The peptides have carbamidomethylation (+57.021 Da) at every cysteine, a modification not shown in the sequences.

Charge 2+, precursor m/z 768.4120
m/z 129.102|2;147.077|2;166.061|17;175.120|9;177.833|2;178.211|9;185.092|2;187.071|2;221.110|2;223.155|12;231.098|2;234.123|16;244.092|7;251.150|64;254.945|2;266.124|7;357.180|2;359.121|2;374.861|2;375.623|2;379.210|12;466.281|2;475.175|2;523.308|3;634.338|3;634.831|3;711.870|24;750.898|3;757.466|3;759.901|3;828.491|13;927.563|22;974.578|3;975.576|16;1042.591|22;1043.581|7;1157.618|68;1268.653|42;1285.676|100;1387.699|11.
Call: LHQN[Deamidated]DVAINELIR (0.98)
Modified residues: deamidation on N4 | Error: -0.6 ppm | Explained intensity: 79% | Bond coverage: 7 of 12 | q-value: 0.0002 | Residues whose order the peaks leave open: A7-I12
Peak assignments: {"y1": 175.120, "y7": 828.491, "y8": 927.563, "y9": 1042.591, "y10": 1157.618, "y11": 1285.676, "y12^2": 711.870, "b2": 251.150, "b3": 379.210, "y11-NH3": 1268.653, "y11-H2O^2": 634.338, "y11-NH3^2": 634.831, "a2": 223.155, "precursor-NH3^2": 759.901, "internal-QN[Deamidated]": 244.092, "internal-HQ": 266.124, "internal-INE": 357.180, "internal-QN[Deamidated]D": 359.121}

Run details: Species listed for the study: Spodoptera frugiperda and Trichoplusia ni. The sample: strain: High Five; material: cells; extract: tryptic peptides, high pH reversed-phase prefractionated; method: MaxQuant Andromeda peak list, HCD FTMS. Digest: trypsin. Multiply charged fragments may be listed at their singly charged m/z, since the data were charge-deconvoluted.